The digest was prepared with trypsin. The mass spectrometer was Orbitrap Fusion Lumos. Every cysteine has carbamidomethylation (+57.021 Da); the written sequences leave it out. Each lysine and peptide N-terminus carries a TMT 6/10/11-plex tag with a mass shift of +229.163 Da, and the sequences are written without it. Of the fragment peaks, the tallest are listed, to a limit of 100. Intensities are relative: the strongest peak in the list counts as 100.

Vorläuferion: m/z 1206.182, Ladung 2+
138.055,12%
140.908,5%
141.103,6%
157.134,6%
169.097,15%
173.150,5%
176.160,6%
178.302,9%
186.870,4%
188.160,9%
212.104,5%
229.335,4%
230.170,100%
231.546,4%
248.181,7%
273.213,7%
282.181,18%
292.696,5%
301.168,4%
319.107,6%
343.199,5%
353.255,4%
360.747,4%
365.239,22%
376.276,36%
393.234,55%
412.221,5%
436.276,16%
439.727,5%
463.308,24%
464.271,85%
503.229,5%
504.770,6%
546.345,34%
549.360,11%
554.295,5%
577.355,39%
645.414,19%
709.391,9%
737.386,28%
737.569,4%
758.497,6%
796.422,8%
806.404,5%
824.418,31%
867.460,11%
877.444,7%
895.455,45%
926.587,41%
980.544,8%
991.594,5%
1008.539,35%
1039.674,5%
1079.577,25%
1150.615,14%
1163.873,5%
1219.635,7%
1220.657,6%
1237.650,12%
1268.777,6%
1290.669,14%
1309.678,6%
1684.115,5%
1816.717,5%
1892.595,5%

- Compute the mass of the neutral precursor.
  Taking the proton mass 1.00728 off the m/z and then multiplying by 2 gives 2410.349 Da.

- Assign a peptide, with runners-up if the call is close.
  YAICSALAASALPALVM[+15.9949]SK
Conf.: 0.99

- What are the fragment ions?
  int(PA-28) 141.103 | int(PA) 169.097 | cleaved tag 230.170 | int(ALP) 282.181 | int(CSA) 319.107 | int(SALA) 343.199 | a1 365.239 | y1 376.276 | b1 393.234 | a2 436.276 | y2 463.308 | b2 464.271 | y3-64 546.345 | a3 549.360 | b3 577.355 | y4-64 645.414 | a4 709.391 | b4 737.386 | y5-64 758.497 | a5 796.422 | b5-18 806.404 | b5 824.418 | a6 867.460 | b6-18 877.444 | b6 895.455 | y7-64 926.587 | a7 980.544 | b7 1008.539 | y8-64 1039.674 | b8 1079.577 | b9 1150.615 | b10-18 1219.635 | b10 1237.650 | y11-64 1268.777 | b11-18 1290.669